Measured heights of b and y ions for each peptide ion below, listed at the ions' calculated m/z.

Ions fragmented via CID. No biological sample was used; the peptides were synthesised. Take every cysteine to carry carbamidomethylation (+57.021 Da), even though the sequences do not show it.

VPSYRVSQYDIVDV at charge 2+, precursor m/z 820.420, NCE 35
332.182 4 y3
445.266 2 y4
560.293 2 y5
597.312 5 y10(2+)
598.291 32 b10(2+)
603.325 8 b5
654.833 100 b11(2+)
702.393 8 b6
704.367 27 b12(2+)
723.356 4 y6
761.880 80 b13(2+)
770.886 14 y13(2+)
789.425 7 b7
851.415 2 y7
917.484 18 b8
938.447 2 y8
1037.515 1 y9
1080.547 15 b9
1193.616 2 y10
1195.574 20 b10
1308.658 32 b11
1407.727 8 b12
1443.711 3 y12

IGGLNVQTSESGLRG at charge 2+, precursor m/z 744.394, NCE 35
228.134 2 b3
232.140 1 y2
341.218 5 b4
345.224 2 y3
353.180 1 y7(2+)
402.246 7 y4
403.704 1 y8(2+)
455.261 6 b5
467.733 2 y9(2+)
489.278 21 y5
517.267 3 y10(2+)
554.330 14 b6
574.289 2 y11(2+)
618.321 15 y6
630.831 5 y12(2+)
659.341 11 y13(2+)
682.388 12 b7
687.852 14 y14(2+)
705.353 36 y7
706.878 24 b14(2+)
783.436 5 b8
806.400 55 y8
870.468 5 b9
934.459 100 y9
999.511 7 b10
1033.527 43 y10
1086.543 3 b11
1143.564 2 b12
1147.570 34 y11
1256.648 4 b13
1317.676 1 y13

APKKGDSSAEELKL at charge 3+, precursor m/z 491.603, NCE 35
169.097 5 b2
187.144 2 y3(2+)
213.147 4 b4(2+)
251.665 2 y4(2+)
260.197 14 y2
297.192 4 b3
299.171 18 b6(2+)
316.187 2 y5(2+)
342.687 11 b7(2+)
351.705 2 y6(2+)
373.281 27 y3
386.203 12 b8(2+)
395.221 11 y7(2+)
421.722 23 b9(2+)
425.287 20 b4
438.737 12 y8(2+)
482.309 88 b5
486.243 14 b10(2+)
502.324 12 y4
550.765 91 b11(2+)
588.809 18 y11(2+)
597.336 11 b6
607.307 100 b12(2+)
631.366 21 y5
652.856 23 y12(2+)
671.354 84 b13(2+)
684.367 7 b7
701.383 4 y13(2+)
702.403 11 y6
771.400 5 b8
789.435 5 y7
842.437 2 b9
876.467 7 y8
1213.606 2 b12

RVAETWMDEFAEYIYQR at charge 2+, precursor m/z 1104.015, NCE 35
456.257 8 b4
466.241 2 y3
557.304 2 b5
579.325 2 y4
633.285 3 b10(2+)
668.803 1 b11(2+)
733.324 2 b12(2+)
742.388 27 y5
743.383 13 b6
814.856 2 b13(2+)
825.867 2 y12(2+)
871.431 4 y6
874.424 5 b7
876.390 1 y13(2+)
940.912 1 y14(2+)
942.468 4 y7
976.430 2 y15(2+)
989.451 100 b8
1016.959 2 b16(2+)
1025.964 1 y16(2+)
1089.536 20 y8
1118.494 10 b9
1218.579 87 y9
1265.562 5 b10
1333.606 7 y10
1336.599 5 b11
1464.646 7 y11
1465.642 25 b12
1628.705 7 b13
1650.726 4 y12
1741.789 8 b14
1751.773 13 y13
1880.816 1 y14
1904.852 4 b15
1951.853 2 y15

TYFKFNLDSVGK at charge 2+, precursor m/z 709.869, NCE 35
204.134 3 y2
265.118 14 b2
303.203 3 y3
390.235 24 y4
412.187 8 b3
504.280 9 y9(2+)
505.262 14 y5
540.282 4 b4
558.772 1 b9(2+)
577.814 76 y10(2+)
618.346 11 y6
636.817 1 b11(2+)
659.346 8 y11(2+)
687.350 21 b5
732.389 29 y7
801.393 4 b6
879.457 100 y8
914.477 6 b7
1007.552 32 y9
1029.504 20 b8
1116.536 3 b9
1154.620 28 y10
1215.604 10 b10
1272.626 4 b11